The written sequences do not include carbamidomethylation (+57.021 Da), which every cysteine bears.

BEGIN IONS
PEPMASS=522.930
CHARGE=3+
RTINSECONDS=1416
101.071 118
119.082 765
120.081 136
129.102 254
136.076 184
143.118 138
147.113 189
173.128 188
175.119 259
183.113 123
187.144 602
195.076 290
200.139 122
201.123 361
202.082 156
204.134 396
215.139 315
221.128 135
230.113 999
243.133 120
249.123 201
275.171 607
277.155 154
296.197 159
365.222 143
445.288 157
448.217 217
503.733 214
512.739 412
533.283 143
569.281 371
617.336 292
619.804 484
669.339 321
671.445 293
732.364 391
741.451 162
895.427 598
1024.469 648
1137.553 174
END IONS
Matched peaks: y(1) = 175.119, y(4) = 445.288, y(6) = 617.336, y(7) = 732.364, y(8) = 895.427, y(8) 2+ = 448.217, y(9) = 1024.469, y(9) 2+ = 512.739, y(10) = 1137.553, y(10) 2+ = 569.281, y(11) 2+ = 619.804, y(12) 2+ = 669.339, b(2) = 230.113, y(9)-H2O 2+ = 503.733, internal VT-CO = 173.128, internal VT-H2O = 183.113, internal TI-CO = 187.144, internal KA = 200.139, internal VT = 201.123, internal TI = 215.139, internal IE = 243.133, imm Q = 101.071, imm Y = 136.076
Hits:
- TQVTIEYDGDKAAR, 99%
Modifications: none | Formula: C66H107N19O25 | Theoretical neutral mass: 1565.7686 Da | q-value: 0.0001 | Protein: S-adenosylmethionine synthase (metK, A0ABY3GWR6) | Position in protein: 182-195 | Precursor neutral mass: 1565.768 Da | Stretches of unproven order: T1-Q2, G9-D10, K11-A13

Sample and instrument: enzyme=trypsin. The instrument in this experiment was Orbitrap Exploris 480; ions were fragmented by HCD.